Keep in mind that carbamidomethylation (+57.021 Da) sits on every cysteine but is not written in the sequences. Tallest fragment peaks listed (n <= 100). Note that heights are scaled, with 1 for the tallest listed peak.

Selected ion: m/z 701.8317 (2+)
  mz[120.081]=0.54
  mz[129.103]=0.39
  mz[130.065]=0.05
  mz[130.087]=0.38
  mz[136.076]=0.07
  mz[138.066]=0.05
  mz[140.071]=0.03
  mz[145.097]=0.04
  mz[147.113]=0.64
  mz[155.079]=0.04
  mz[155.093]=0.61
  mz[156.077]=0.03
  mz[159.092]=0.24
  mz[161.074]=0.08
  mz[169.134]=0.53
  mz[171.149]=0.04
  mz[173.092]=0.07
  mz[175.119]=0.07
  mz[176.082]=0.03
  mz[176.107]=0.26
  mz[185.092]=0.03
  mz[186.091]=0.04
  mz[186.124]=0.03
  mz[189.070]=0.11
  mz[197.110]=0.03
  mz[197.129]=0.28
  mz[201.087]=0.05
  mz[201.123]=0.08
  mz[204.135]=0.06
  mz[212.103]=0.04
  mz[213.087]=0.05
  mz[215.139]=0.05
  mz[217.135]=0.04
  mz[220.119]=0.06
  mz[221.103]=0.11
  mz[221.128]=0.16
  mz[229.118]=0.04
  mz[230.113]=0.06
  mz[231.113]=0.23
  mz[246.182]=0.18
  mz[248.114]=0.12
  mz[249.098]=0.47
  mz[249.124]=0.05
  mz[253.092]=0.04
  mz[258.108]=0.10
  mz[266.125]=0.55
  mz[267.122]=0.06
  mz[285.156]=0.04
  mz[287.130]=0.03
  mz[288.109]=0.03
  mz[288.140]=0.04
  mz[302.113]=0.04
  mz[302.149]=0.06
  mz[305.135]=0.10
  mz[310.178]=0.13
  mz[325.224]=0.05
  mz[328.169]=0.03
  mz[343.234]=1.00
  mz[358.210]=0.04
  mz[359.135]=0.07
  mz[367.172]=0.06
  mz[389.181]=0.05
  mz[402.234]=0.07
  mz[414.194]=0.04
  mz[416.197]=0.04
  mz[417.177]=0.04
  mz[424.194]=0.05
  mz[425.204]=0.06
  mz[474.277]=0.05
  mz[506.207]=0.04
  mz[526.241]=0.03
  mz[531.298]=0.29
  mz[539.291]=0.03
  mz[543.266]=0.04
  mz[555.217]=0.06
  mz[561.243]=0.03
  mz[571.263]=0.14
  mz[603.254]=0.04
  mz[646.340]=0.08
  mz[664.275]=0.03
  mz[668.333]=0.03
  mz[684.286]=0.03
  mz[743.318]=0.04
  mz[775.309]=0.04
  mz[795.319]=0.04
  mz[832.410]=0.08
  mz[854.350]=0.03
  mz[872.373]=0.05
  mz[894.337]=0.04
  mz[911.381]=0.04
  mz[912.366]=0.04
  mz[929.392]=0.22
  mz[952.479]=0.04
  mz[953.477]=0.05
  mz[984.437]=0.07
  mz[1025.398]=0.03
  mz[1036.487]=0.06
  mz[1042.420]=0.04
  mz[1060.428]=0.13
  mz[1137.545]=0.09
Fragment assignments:
y1 +K: 147.113
y2 +V: 246.182
y3 +P: 343.234
y4 +M: 474.277
y5 +G: 531.298
y7 +WD: 832.410
y9 +GF: 1036.487
y10 +T: 1137.545
b2 +HQ: 266.125
b3 +T: 367.172
b4 +G: 424.194
b5 +F: 571.263
b7 +WD: 872.373
b8 +G: 929.392
b9 +M: 1060.428
y1-H2O: 129.103
y1-NH3: 130.087
y3-H2O: 325.224
b2-H2O: 248.114
b2-NH3: 249.098
b7-H2O: 854.350
b8-H2O: 911.381
b8-NH3: 912.366
b9-H2O: 1042.420
a5: 543.266
internal-GM-CO: 161.074
internal-PV-CO: 169.134
internal-GM: 189.070
internal-PV: 197.129
internal-QT-H2O: 212.103
internal-QT: 230.113
internal-WD: 302.113
internal-MPV: 328.169
internal-WDG: 359.135
internal-GFWD: 506.207
immonium F: 120.081
immonium W: 159.092
Best hit: HQTGFWDGMPVK (0.99)
PTMs: none
Matched intensity: 63%
Cleavages seen: 9 of 11
From protein: Ribosomal protein uS12 methylthiotransferase RimO (rimO, B4F137)
Position in protein: 205-216
Taxon: Proteus mirabilis

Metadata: The study covers Candida albicans and Proteus mirabilis HI4320. Experimental condition: strain: HI4320; medium: KBM cell culture medium; treatment: none (unconditioned medium); time: 5 h. The peptides come from proteins digested with trypsin. Run on Q Exactive HF.